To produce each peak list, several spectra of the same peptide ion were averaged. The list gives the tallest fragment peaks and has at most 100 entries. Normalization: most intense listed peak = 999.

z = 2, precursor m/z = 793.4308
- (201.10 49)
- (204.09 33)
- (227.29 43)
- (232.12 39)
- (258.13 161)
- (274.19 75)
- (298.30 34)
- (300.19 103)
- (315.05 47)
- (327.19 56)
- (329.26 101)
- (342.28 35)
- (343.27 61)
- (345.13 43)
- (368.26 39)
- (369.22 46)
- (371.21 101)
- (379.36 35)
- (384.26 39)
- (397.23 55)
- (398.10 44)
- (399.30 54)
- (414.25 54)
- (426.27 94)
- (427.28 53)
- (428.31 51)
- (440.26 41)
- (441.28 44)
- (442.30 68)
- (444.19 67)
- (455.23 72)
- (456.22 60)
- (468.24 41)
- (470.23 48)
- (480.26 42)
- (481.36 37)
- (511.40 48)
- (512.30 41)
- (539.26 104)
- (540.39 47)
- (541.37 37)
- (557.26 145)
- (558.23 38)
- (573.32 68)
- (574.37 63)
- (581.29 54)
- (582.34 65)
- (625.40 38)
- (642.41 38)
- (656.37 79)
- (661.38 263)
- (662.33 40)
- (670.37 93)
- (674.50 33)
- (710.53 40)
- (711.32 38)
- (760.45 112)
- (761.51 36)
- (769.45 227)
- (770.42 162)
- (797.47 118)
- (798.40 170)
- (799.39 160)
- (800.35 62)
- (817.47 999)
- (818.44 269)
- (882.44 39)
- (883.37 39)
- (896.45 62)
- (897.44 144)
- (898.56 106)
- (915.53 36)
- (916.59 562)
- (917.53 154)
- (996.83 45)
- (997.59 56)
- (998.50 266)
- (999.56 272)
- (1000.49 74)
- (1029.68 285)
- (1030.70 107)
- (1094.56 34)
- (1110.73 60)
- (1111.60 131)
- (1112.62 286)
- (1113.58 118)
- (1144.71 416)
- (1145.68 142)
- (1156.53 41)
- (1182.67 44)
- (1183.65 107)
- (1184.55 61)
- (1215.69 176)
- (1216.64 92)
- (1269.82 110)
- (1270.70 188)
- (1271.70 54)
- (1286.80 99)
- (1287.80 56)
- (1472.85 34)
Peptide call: IGEAADLVGVSSQAIR
Est. probability: 99%
Next best: none found
Modified residues: none
Bond coverage: 10 of 15
Protein match: Protein SopA (sopA, P62556)
Residues: 42-57
Taxon: Escherichia coli
Stretches of unproven order: G2-E3, S12-R16
Assignments: [(574.37, "y(5)+"), (661.38, "y(6)+"), (760.45, "y(7)+"), (817.47, "y(8)+"), (916.59, "y(9)+"), (1029.68, "y(10)+"), (1144.71, "y(11)+"), (1215.69, "y(12)+"), (1286.80, "y(13)+"), (1472.85, "y(15)+"), (300.19, "b(3)+"), (371.21, "b(4)+"), (442.30, "b(5)+"), (557.26, "b(6)+"), (670.37, "b(7)+"), (769.45, "b(8)+"), (342.28, "y(3)-NH3+"), (470.23, "y(4)-NH3+"), (539.26, "b(6)-H2O+"), (343.27, "a(4)+"), (414.25, "a(5)+"), (642.41, "a(7)+"), (1270.70, "a(14)+"), (540.39, "b(6)-H2O+ isotope"), (558.23, "b(6)+ isotope"), (662.33, "y(6)+ isotope"), (761.51, "y(7)+ isotope"), (818.44, "y(8)+ isotope"), (917.53, "y(9)+ isotope"), (1030.70, "y(10)+ isotope"), (1145.68, "y(11)+ isotope"), (1216.64, "y(12)+ isotope"), (1287.80, "y(13)+ isotope")]

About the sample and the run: Source species: Escherichia coli. Fragmented by HCD. Fragment masses are of low resolution, good to about 0.5 m/z.